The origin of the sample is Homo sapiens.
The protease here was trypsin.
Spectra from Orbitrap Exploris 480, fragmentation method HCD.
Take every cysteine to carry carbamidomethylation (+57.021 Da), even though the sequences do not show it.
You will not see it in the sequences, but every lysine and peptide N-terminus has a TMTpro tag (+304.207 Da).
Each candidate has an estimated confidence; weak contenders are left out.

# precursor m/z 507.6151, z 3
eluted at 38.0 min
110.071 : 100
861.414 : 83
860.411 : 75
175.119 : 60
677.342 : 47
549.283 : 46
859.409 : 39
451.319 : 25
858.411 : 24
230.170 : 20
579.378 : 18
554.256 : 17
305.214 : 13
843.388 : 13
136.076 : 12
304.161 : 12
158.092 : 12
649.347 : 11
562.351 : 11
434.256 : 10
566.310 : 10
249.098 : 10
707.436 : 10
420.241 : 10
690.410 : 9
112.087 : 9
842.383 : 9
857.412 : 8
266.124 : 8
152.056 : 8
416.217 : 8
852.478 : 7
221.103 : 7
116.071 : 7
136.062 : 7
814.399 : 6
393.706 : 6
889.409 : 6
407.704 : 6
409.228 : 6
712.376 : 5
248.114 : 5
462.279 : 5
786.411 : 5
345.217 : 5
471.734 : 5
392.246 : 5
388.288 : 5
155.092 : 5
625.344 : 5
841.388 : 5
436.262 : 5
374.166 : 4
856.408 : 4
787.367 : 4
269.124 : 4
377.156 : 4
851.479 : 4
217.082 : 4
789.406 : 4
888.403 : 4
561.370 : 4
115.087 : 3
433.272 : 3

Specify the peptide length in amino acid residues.
Residue count: 7.

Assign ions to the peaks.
{"451.319": "y1 +K", "579.378": "y2 +Q", "707.436": "y3 +Q", "434.256": "b1 +E", "549.283": "b2 +D", "677.342": "b3 +Q", "814.399": "b4 +H", "407.704": "b4²⁺", "471.734": "b5²⁺ +Q", "561.370": "y2-H2O", "562.351": "y2-NH3", "690.410": "y3-NH3", "649.347": "a3", "110.071": "H immonium", "305.214": "intact tag"}

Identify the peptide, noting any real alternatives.
EDQHQQK, 99%

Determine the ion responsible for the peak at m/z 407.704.
m/z 407.704 represents b4²⁺, namely the first 4 residues (EDQH), charge 2+.

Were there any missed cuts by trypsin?
No.

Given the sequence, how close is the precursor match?
Against the calculated m/z of 507.6153, the error is -0.3 ppm.